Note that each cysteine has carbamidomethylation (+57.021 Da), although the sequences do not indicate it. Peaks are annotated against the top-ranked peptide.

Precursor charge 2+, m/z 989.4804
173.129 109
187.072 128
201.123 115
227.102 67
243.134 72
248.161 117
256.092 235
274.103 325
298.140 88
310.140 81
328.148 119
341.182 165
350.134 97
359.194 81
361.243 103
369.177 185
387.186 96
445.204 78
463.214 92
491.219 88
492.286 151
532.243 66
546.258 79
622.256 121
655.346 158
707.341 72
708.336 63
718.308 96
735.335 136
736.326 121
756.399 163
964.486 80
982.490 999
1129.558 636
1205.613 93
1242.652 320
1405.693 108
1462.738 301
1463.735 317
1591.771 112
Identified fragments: 982.490 y8, 1129.558 y9, 274.103 b3, 1242.652 y10, 1463.735 y12 M+1, 1462.738 y12, 256.092 b3-H2O, 369.177 b4-H2O, 756.399 y6, 655.346 y5, 492.286 y4, 735.335 internal-PETYML, 187.072 b2, 736.326 b7, 622.256 internal-PETYM, 328.148 internal-PET, 248.161 y2, 201.123 internal-SL, 1591.771 y13, 173.129 internal-SL-CO, 1405.693 y11, 361.243 y3, 350.134 internal-EGY, 387.186 b4, 718.308 b7-H2O, 310.140 internal-PET-H2O, 359.194 a4, 964.486 y8-H2O, 243.134 internal-LE, 227.102 internal-PE
Candidate: ADSLEGYLFPETYMLTK
Confidence: high
Chemical formula: C91H136N18O29S; Mass error: +1.1 ppm; Share of listed intensity explained: 87%; Cleavages seen: 13 of 16; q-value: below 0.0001; Species: Bdellovibrio bacteriovorus; Precursor neutral mass: 1976.946 Da; Order taken from the database: A1-D2, P10-E11, T16-K17

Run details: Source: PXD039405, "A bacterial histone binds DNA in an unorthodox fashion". Sample conditions: organism: Bdellovibrio bacteriovorus; material: cells; extract: whole cell extract; method: Q Exactive, HCD, 120 min gradient. Digestion of the proteins employed trypsin. Peptides were fragmented with HCD.